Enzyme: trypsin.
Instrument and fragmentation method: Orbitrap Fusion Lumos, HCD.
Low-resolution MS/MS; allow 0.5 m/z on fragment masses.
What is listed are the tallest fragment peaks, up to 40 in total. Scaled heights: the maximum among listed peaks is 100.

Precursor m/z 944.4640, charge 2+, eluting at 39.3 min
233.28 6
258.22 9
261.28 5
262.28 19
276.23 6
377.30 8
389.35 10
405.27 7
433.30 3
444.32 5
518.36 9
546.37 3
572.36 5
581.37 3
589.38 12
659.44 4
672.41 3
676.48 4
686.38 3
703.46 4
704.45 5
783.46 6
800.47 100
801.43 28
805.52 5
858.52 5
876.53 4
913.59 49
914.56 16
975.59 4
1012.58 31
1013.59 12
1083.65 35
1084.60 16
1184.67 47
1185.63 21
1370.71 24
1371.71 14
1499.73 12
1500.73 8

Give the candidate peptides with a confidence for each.
LFQEWTAVIPNPDDSR
Confidence: 0.99
Lower-ranked matches: none close

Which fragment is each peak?
262.28: y2; 377.30: y3; 589.38: y5; 703.46: y6; 800.47: y7; 913.59: y8; 1012.58: y9; 1083.65: y10; 1184.67: y11; 1370.71: y12; 1499.73: y13; 261.28: b2; 389.35: b3; 518.36: b4; 704.45: b5; 805.52: b6; 876.53: b7; 975.59: b8; 572.36: y5-NH3; 783.46: y7-NH3; 858.52: b7-H2O; 233.28: a2; 676.48: a5; 801.43: y7 M+1; 914.56: y8 M+1; 1013.59: y9 M+1; 1084.60: y10 M+1; 1371.71: y12 M+1; 1500.73: y13 M+1

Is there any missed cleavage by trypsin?
Missed sites: 0.